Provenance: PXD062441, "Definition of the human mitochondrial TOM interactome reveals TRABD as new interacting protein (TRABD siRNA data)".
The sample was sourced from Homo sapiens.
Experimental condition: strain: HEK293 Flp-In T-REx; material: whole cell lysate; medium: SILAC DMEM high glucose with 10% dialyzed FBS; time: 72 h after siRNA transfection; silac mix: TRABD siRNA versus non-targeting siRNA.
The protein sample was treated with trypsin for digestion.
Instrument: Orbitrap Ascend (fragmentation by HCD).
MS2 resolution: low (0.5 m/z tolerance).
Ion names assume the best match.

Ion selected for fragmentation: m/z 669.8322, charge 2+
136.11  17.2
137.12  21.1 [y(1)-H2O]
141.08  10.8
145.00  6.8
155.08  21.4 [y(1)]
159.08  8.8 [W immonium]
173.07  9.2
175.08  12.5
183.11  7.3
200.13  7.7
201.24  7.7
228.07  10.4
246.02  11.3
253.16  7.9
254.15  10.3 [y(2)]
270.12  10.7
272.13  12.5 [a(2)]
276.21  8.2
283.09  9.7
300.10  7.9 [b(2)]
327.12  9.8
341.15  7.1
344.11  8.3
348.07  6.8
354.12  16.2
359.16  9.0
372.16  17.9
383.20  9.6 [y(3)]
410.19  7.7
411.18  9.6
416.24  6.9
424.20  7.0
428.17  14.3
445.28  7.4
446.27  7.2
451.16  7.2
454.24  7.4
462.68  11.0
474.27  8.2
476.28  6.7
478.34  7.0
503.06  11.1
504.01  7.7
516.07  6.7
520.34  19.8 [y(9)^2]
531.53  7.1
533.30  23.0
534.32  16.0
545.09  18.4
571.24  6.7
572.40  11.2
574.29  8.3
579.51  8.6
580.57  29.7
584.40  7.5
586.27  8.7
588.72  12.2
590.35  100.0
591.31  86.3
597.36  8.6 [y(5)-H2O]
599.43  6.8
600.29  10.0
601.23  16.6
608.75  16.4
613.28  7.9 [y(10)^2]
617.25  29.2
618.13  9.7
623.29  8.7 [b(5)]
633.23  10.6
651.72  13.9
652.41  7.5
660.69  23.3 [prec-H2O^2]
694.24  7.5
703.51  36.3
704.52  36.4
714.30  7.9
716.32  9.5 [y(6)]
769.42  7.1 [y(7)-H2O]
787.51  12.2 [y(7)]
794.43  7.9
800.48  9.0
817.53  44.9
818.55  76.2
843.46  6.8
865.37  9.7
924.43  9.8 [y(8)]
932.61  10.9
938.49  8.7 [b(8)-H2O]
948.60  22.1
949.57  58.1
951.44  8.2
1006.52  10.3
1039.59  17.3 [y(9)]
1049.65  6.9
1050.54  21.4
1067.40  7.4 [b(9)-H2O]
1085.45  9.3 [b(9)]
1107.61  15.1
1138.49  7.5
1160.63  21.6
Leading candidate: LWDHATMTEVK(+8.01) 0.99
Mods: a heavy SILAC label on K11; Calculated monoisotopic mass: 1337.6529 Da; Error: -2.3 ppm; Bond coverage: 8 of 10; Protein match: Serine-threonine kinase receptor-associated protein (STRAP, Q9Y3F4); Position in protein: 168-178; Species: Homo sapiens